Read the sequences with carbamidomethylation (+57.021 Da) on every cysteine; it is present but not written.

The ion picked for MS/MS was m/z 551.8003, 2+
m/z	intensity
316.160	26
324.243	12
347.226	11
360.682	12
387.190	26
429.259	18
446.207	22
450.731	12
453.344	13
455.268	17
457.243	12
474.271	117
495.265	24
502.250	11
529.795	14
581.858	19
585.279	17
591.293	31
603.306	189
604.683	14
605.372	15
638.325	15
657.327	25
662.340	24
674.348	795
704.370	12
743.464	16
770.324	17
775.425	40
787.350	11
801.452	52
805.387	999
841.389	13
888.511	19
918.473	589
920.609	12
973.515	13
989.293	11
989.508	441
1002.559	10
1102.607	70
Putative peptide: IAIMAEGELR - confident
Modified residues: none
Elemental formula: C47H83N13O15S
Share of listed intensity explained: 84%
Bonds covered: 6 of 9
Measured neutral mass: 1101.586 Da
Order not fixed by the main ion series: G7-R10
Ions assigned: 429.259: b4 | 450.731: y8-H2O^2 | 457.243: y4-NH3 | 474.271: y4 | 495.265: y9^2 | 603.306: y5 | 657.327: y6-NH3 | 674.348: y6 | 805.387: y7 | 918.473: y8 | 989.508: y9

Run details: Species sampled: Phytophthora nicotianae. Flagella and cell bodies separated, membrane proteins enriched (Mem-PER kit), SDS-PAGE gel bands trypsin-digested, C18 desalted; nanoElute C18 Aurora column, timsTOF Pro, positive DDA-PASEF, PEAKS label-free quantification. Sample conditions: material: zoospore cell body membrane fraction; time: zoospore stage; medium: V8 liquid medium, then 2% water agar for 7 days, zoospores released in water; extract: membrane-enriched (Mem-PER), SDS-PAGE gel band in-gel tryptic digest. For digestion, trypsin was used. Instrument = timsTOF Pro.